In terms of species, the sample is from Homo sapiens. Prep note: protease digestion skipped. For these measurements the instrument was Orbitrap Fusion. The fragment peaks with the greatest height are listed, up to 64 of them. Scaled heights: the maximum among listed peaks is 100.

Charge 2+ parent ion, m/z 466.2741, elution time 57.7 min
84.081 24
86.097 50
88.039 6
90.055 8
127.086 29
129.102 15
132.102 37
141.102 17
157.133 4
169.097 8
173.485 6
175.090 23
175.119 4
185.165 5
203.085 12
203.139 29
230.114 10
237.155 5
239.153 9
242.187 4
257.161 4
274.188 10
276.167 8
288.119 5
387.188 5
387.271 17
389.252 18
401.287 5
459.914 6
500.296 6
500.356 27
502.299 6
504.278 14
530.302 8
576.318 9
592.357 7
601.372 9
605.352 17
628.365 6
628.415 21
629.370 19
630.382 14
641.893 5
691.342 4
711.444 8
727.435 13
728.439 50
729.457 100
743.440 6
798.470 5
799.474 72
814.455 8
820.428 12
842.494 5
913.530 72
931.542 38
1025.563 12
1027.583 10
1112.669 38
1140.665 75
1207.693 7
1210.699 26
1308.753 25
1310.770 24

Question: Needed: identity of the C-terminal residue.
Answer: Valine (V).

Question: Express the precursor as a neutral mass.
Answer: 930.534 Da, from (m/z − 1.00728) × 2.

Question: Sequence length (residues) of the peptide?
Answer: Residues: 8.

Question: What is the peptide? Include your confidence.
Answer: AMTQIIRV
Posterior probability: 0.99

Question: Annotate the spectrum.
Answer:
729.457,y6
86.097,immonium L/I
931.542,prec
500.356,y4
175.090,a2
628.415,y5
387.271,y3
203.085,b2
274.188,y2
814.455,b7
842.494,y7-H2O
257.161,y2-NH3

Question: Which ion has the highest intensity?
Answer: m/z 729.457 is identified as y6, representing the last 6 residues (TQIIRV), charge 1+.

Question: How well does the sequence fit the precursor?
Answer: We calculate m/z 466.2733, so the error is +1.7 ppm.